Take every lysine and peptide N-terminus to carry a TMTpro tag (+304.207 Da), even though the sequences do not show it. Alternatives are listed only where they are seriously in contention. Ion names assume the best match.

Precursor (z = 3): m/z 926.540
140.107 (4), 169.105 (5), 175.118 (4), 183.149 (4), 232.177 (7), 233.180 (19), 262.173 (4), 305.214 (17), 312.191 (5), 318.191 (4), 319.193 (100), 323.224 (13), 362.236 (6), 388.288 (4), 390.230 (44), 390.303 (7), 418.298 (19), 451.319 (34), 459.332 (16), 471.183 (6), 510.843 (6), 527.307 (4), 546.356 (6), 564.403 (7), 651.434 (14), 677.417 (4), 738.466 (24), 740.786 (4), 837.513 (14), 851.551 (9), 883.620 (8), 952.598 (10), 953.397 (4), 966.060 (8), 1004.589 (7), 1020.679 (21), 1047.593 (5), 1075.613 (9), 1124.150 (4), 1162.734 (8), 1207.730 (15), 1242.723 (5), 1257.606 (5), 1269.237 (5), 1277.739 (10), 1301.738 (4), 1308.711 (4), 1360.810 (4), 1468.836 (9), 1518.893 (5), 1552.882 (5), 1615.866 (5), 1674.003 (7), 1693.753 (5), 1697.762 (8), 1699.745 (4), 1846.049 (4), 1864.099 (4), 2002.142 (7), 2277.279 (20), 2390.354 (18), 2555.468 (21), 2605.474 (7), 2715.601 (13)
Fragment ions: y1 +K 451.319, y2 +L 564.403, y3 +S 651.434, y4 +S 738.466, y5 +I 851.551, y6 +T 952.598, y8 +PL 1162.734, b1 +L 418.298, b2 +Q 546.356, b6 1207.730, b8 +FN 1468.836, b9 +M[Oxidation] 1615.866, y11-H2O 1552.882, a1 390.303, int(PLT) 312.191, intact tag 305.214
Likeliest peptide: LQGGKDFNM[Oxidation]PLTISSLK, probability 99%
Mods: oxidation on M9
Calculated mass: 2776.5979 Da
Explained intensity: 28%
Bonds covered: 11 of 16
Species: Mus musculus
Order taken from the database: G3-D6, F7-N8, P10-L11

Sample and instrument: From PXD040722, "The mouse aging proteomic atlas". Sampled organism(s): Mus musculus. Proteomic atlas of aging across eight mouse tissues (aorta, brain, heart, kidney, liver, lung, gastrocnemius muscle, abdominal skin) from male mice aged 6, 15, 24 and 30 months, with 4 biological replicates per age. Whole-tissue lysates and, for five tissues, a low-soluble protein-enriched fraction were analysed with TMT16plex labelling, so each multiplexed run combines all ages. Experimental condition: strain: C57BL/6J; genotype: wild type; mixed in run: ages 6, 15, 24 and 30 months. Peptides were produced with trypsin as the protease. Spectrometer: Orbitrap Fusion Lumos.